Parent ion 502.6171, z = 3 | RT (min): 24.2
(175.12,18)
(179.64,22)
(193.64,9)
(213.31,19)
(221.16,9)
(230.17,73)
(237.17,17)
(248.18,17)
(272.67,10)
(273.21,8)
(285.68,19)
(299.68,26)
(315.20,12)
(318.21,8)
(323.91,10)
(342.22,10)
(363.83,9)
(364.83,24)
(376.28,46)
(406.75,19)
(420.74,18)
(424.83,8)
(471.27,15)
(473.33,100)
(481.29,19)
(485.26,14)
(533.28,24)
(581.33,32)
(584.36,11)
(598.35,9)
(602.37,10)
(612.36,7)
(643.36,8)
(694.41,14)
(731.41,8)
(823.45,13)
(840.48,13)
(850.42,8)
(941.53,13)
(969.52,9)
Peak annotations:
376.28 y1
473.33 y2
237.17 y2(2+)
602.37 y3
731.41 y4
193.64 b1(2+)
584.36 y3-18
598.35 b3-64
840.48 b5-64
969.52 b6-64
481.29 precursor-64(3+)
230.17 intact tag
Putative peptide: [TMT6plex]-RM[Oxidation]EIEEPK[TMT6plex]
How sure: 0.99
Alternative assignments: nothing close
Modified residues: a TMT 6/10/11-plex tag on the N-terminus, oxidation on M2 and a TMT 6/10/11-plex tag on K8; Precursor mass error: -2.0 ppm; Intensity explained: 44%; Bond coverage: 5 of 7; Measured neutral mass: 1504.829 Da; Stretches of unproven order: M2-I4

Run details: This one is from Mus musculus. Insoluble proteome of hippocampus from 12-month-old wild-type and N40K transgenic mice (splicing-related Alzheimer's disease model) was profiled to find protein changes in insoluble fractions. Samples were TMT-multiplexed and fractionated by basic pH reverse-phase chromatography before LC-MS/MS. The sample: run type: fraction series; material: hippocampus; time: 12 months of age; extract: RIPA-insoluble fraction (8 M urea, 2% SDS); tmt mix: wild type and N40K transgenic; fraction: 34. The protein sample was treated with trypsin for digestion. Instrument: Q Exactive HF (fragmentation by HCD).